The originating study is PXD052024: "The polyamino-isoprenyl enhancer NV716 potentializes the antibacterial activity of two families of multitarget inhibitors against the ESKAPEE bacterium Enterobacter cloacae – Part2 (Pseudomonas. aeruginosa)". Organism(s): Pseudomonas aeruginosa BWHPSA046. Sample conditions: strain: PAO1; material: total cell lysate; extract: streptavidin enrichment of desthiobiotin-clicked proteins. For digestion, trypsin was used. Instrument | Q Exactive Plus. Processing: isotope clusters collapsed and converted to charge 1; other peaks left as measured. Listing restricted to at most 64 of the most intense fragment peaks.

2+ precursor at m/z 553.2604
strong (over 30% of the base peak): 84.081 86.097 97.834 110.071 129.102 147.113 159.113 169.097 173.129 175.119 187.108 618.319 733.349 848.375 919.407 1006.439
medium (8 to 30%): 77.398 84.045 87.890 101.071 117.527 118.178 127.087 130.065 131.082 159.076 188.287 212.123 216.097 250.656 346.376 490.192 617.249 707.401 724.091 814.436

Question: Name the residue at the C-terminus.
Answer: Arginine [R].

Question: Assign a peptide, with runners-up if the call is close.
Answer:
- VSADDSDAVAR: secure

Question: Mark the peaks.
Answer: 131.082: internal-SA-CO; 159.076: internal-SA; 159.113: a2; 169.097: b2-H2O; 175.119: y1; 187.108: b2; 618.319: y6; 733.349: y7; 848.375: y8; 919.407: y9; 1006.439: y10

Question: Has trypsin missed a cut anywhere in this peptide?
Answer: Count: 0.